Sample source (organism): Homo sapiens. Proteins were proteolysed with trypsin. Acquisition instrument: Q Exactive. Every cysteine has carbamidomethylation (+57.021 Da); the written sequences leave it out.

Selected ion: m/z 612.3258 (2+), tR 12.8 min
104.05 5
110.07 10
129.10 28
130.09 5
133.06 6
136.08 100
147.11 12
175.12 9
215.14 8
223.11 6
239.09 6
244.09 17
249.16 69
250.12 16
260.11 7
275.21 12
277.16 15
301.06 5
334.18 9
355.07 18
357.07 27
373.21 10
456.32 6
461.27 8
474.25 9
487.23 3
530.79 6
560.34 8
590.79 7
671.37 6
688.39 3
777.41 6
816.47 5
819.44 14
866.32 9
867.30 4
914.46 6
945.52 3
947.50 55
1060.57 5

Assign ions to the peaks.
147.11: y1 +K; 275.21: y2 +K; 461.27: y4 +AD; 560.34: y5 +V; 688.39: y6 +Q; 819.44: y7 +M; 947.50: y9 +GA; 474.25: y9^2; 530.79: y10^2 +L; 277.16: b2 +YL; 334.18: b3 +G; 129.10: y1-H2O; 130.09: y1-NH3; 373.21: y3-NH3; 671.37: y6-NH3; 249.16: a2; 260.11: int(MQ); 104.05: Imm-M; 136.08: Imm-Y

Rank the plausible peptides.
* YLGAMQVADKK (almost certain)

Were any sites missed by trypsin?
The count is 1, after K10.

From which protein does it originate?
Beta-catenin-like protein 1 (CTNNBL1, Q8WYA6), residues 448 to 458.

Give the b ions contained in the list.
b2 and b3.